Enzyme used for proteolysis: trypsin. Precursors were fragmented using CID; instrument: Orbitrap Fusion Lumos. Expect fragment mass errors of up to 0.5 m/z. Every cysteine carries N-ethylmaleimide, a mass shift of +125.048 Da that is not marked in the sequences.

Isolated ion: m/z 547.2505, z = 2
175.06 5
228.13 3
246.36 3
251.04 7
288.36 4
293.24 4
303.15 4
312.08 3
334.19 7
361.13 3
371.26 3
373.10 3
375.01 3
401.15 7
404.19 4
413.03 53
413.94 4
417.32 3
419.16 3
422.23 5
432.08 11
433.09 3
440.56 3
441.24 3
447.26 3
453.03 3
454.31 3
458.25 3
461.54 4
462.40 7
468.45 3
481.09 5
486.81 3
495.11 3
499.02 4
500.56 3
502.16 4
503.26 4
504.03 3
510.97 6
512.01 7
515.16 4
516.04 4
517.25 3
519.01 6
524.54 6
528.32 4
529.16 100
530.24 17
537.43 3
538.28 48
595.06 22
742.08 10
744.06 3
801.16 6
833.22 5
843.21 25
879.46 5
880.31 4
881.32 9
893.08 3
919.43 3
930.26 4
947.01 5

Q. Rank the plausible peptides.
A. {"YSTFYEQR": "very strong, 99%"}

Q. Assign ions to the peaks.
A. 175.06 -> y1; 303.15 -> y2; 432.08 -> y3; 595.06 -> y4; 742.08 -> y5; 843.21 -> y6; 930.26 -> y7; 251.04 -> b2; 499.02 -> b4; 413.03 -> y6-H2O^2+; 481.09 -> b4-H2O; 538.28 -> parent-H2O^2+; 433.09 -> y3 13C

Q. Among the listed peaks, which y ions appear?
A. y1, y2, y3, y4, y5, y6 and y7.